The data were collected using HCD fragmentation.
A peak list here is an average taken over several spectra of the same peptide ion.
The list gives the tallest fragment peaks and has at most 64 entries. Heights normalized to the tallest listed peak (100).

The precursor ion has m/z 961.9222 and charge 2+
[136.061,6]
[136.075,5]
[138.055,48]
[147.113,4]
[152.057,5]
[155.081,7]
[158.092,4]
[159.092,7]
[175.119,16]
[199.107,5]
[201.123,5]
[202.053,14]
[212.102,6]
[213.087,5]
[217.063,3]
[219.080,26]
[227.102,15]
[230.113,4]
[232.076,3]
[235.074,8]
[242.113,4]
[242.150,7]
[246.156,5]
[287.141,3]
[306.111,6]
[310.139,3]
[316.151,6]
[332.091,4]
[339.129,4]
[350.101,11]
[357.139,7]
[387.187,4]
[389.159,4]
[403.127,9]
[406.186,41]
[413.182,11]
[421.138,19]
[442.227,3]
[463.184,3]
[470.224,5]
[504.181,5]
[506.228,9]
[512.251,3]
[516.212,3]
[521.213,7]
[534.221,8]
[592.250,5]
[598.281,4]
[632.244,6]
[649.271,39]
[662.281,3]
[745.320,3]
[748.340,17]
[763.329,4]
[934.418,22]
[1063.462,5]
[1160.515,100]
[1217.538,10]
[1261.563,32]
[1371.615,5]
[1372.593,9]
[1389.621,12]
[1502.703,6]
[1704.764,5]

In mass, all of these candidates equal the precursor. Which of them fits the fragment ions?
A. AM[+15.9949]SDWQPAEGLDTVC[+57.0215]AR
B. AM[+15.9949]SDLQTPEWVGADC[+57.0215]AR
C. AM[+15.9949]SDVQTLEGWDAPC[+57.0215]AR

B = AM[+15.9949]SDLQTPEWVGADC[+57.0215]AR. Totals of matched b and y ions: 8 for A, 20 for B and 8 for C.

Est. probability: 0.99
Ions assigned:
ion	m/z
b_2-CH4SO	155.081
y_1-NH3	158.092
imm. W	159.092
y_1	175.119
internal TP	199.107
internal QT-H2O	212.102
internal M[+15.9949]S-H2O	217.063
b_2	219.080
internal PE	227.102
internal QT	230.113
internal C[+57.0215]A	232.076
internal M[+15.9949]S	235.074
b_3-CH4SO	242.113
internal LQ	242.150
y_2	246.156
b_3	306.111
internal SDL	316.151
internal M[+15.9949]SD-H2O	332.091
internal M[+15.9949]SD	350.101
b_4-CH4SO	357.139
y_3-NH3	389.159
b_4-H2O	403.127
y_3	406.186
internal PEW	413.182
b_4	421.138
internal M[+15.9949]SDL	463.184
b_5-CH4SO	470.224
a_5	506.228
internal PEWV	512.251
b_5-H2O	516.212
y_4	521.213
b_5	534.221
y_5	592.250
b_6-CH4SO	598.281
y_6-NH3	632.244
y_6	649.271
b_6	662.281
b_7-H2O	745.320
y_7	748.340
b_7	763.329
y_8	934.418
y_9	1063.462
y_10	1160.515
y_11	1261.563
y_12-H2O	1371.615
y_12-NH3	1372.593
y_12	1389.621
y_13	1502.703
y_15	1704.764